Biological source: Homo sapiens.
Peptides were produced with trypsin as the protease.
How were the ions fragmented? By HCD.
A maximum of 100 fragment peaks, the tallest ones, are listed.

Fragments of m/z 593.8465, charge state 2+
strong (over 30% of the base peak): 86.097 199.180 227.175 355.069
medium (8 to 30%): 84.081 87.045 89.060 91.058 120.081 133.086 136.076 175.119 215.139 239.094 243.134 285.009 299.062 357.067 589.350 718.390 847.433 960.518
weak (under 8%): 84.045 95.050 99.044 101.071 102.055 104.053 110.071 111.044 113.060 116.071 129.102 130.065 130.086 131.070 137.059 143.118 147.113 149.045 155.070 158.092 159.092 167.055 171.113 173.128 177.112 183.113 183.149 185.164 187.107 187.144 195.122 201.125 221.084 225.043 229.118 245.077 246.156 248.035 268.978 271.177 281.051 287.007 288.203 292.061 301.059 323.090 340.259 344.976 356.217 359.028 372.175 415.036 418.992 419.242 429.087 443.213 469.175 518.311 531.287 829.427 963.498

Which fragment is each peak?
84.045 is Imm-E-H2O | 86.097 is Imm-L/I | 102.055 is Imm-E | 104.053 is Imm-M | 143.118 is int AV-CO | 158.092 is y1-NH3 | 171.113 is int AV | 175.119 is y1 | 199.180 is a2 | 215.139 is int LE-CO | 227.175 is b2 | 243.134 is int LE | 271.177 is y2-NH3 | 288.203 is y2 | 340.259 is b3 | 356.217 is int LLE | 372.175 is int LEE | 419.242 is y3 | 443.213 is int LEEA | 518.311 is y4 | 589.350 is y5 | 718.390 is y6 | 829.427 is y7-H2O | 847.433 is y7 | 960.518 is y8

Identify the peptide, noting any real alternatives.
LLLEEAVMLR, confident

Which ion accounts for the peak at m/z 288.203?
The ion observed at m/z 288.203 is y2. It represents the last 2 residues (LR), charge 1+.